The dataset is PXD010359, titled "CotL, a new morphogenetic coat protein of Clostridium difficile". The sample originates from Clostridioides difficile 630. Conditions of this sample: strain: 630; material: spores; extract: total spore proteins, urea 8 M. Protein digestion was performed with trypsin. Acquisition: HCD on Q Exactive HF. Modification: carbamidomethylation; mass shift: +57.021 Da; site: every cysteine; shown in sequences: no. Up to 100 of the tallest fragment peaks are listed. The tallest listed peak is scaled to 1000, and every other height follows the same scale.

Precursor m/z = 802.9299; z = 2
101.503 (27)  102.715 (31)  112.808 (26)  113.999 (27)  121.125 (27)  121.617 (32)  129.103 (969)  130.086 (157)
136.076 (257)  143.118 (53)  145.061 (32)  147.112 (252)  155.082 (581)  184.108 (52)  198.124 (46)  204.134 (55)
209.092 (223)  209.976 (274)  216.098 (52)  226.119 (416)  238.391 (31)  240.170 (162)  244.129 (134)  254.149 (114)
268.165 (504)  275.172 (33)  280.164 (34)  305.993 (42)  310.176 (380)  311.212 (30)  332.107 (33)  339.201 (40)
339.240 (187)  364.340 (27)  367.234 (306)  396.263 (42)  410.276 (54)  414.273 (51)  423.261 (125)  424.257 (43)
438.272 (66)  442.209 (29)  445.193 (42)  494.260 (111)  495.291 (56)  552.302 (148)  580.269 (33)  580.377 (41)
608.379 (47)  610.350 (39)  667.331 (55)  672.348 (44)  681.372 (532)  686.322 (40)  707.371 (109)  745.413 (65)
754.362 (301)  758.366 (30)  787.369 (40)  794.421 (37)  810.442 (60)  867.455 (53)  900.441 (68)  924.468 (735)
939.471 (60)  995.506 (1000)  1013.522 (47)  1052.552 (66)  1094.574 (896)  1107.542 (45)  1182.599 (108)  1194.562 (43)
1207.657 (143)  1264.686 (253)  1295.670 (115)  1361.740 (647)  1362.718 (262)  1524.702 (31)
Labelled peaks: 129.103 = y1-H2O+; 130.086 = y1-NH3+; 136.076 = Imm-Y; 147.112 = y1+; 155.082 = PG internal; 226.119 = b2-H2O+; 244.129 = b2+; 268.165 = PGI internal; 310.176 = y2+; 332.107 = SDE internal; 367.234 = PGIV internal; 396.263 = KPGI internal; 423.261 = y3+; 438.272 = PGIVA internal; 445.193 = ISDE internal; 494.260 = b5-NH3+; 495.291 = PGIVAG internal; 552.302 = y4+; 610.350 = b6+; 667.331 = y5+; 681.372 = y13++; 745.413 = y14++; 754.362 = y6+; 794.421 = precursor-NH3++; 867.455 = y7+; 924.468 = y8+; 995.506 = y9+; 1094.574 = y10+; 1182.599 = b12+; 1207.657 = y11+; 1264.686 = y12+; 1361.740 = y13+
Peptide call: DKPGIVAGISDELYK
Estimated confidence: firm, 99%
Lower-ranked matches: none close
Theoretical neutral mass: 1603.8457 Da; Explained intensity: 76%; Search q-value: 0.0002; Observed mass: 1603.845 Da